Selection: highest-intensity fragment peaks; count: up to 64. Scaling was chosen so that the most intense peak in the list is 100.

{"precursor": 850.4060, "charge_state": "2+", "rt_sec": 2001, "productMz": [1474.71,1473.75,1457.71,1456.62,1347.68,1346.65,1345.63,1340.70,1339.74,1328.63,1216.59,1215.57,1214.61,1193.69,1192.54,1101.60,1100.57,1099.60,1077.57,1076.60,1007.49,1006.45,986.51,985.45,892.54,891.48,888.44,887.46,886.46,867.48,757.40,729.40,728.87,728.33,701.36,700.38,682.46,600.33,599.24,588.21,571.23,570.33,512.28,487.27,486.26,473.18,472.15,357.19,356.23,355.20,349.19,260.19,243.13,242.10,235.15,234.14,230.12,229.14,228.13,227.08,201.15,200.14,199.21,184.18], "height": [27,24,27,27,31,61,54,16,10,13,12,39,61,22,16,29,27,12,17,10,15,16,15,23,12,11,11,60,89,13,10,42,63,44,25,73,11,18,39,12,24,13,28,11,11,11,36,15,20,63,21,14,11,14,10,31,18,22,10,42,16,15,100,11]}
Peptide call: IIQMNDVWTSYDSK (0.99)
Chemical formula: C75H114N18O25S; Protein: ABC transporter related (Nmar_0874, A9A1D5); Protein's organism: Nitrosopumilus maritimus
Peak assignments:
199.21: a2
227.08: b2
234.14: y2
349.19: y3
355.20: b3
356.23: b3 M+1
486.26: b4
512.28: y4
599.24: y5
600.33: b5
700.38: y6
701.36: y6 M+1
886.46: y7
887.46: y7 M+1
985.45: y8
986.51: y8 M+1
1100.57: y9
1101.60: b9
1214.61: y10
1215.57: y10 M+1
1328.63: y11-NH3
1345.63: y11
1456.62: y12-NH3
1457.71: y12-NH3 M+1
1473.75: y12
1474.71: y12 M+1

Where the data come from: The sample under study is from Nitrosopumilus maritimus SCM1. Mid-exponential cells; proteins extracted by modified bead-beating method, trypsin digested; LC-MS/MS on Dionex nanoLC coupled to Thermo Orbitrap Fusion. Recorded for this sample: strain: SCM1; material: whole cells; medium: trace metal clean medium with 1 mM ammonia. The peptides come from proteins digested with trypsin. Measured on Orbitrap Fusion. Fragments were measured at unit resolution, so match them within 0.5 m/z.